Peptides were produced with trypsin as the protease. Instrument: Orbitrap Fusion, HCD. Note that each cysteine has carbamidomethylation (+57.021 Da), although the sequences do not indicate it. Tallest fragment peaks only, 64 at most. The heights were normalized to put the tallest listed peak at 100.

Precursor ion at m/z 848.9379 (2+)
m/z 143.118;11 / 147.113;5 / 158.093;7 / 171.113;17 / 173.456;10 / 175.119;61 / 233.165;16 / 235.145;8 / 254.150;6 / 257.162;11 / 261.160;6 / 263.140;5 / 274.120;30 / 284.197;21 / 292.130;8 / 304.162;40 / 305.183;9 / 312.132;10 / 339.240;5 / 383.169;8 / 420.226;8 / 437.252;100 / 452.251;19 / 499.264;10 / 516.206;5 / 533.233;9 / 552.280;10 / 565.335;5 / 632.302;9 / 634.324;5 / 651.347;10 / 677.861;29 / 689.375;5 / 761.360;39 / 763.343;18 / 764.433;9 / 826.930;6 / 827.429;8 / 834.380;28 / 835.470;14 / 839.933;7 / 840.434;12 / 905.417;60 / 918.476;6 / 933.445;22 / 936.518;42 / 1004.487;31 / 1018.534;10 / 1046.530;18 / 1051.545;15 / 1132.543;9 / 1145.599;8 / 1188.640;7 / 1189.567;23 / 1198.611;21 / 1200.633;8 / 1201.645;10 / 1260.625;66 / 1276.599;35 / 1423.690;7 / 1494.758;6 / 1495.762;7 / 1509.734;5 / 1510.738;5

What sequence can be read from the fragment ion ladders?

For the precursor at m/z 848.9379 in charge state 2+, the neutral mass is 1695.861 Da.

y ions in order from the C-terminus, measured from water plus a proton (19.018):
y1 175.119: +156.101 = R
y3 437.252: +262.133 = maybe V + Y; order not shown
y4 552.280: +115.028 = D
y5 651.347: +99.067 = V
y6 764.433: +113.086 = L/I
y7 835.470: +71.037 = A
y8 936.518: +101.048 = T
y9 1051.545: +115.027 = D
y10 1198.611: +147.066 = F
From the last y ion to the whole peptide (MH+): 498.26 = an unresolved gap

b fragments, read from the N-terminus, starting with one proton (1.007):
b2 171.113: +170.106 = maybe A + V, or G + L/I; order not shown
b? 499.264: +328.151 = an unresolved gap
b? 761.360: +262.096 = maybe D + F, or M + M; order not shown
b? 933.445: +172.085 = maybe A + T; order not shown
b? 1046.530: +113.085 = L/I
b? 1145.599: +99.069 = V
b? 1260.625: +115.026 = D
b? 1423.690: +163.065 = Y
From the last b ion to the whole peptide (MH+ - H2O): 255.17 = maybe R + V; order not shown

Joining the ladders at b 1423.690 and y 175.119: 99.07 = V

So far the sequence reads [gap 170.106][gap 328.151]FDTALVDYVR, with masses in place of the unread parts. L = Leu or Ile.

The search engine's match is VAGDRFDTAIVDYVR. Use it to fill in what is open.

170.106: VA, 170.106 by calculation
328.151: GDR, 328.150 by calculation
Total: 1695.858 Da calculated, 1695.861 Da from the precursor.

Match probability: 0.99
What each peak is: 143.118 a2+, 158.093 y1-NH3+, 171.113 b2+, 175.119 y1+, 235.145 int YV-CO, 257.162 y2-NH3+, 263.140 int YV, 284.197 int AIV, 420.226 y3-NH3+, 437.252 y3+, 499.264 b5+, 552.280 y4+, 634.324 y5-NH3+, 651.347 y5+, 677.861 y11++, 761.360 b7+, 764.433 y6+, 835.470 y7+, 839.933 precursor-H2O++, 840.434 precursor-H2O++ isotope, 933.445 b9+, 936.518 y8+, 1018.534 a10+, 1046.530 b10+, 1051.545 y9+, 1145.599 b11+, 1198.611 y10+, 1260.625 b12+, 1423.690 b13+, 1509.734 y13-NH3+, 1510.738 y13-NH3+ isotope
Likely also present: GSFMSGQVAAMVNDER [z=2] - 292.130 b3+, 304.162 y2+, 533.233 y4+, 632.302 y5+, 763.343 y6+, 834.380 y7+, 905.417 y8+, 1004.487 y9+, 1132.543 y10+, 1189.567 y11+, 1276.599 y12+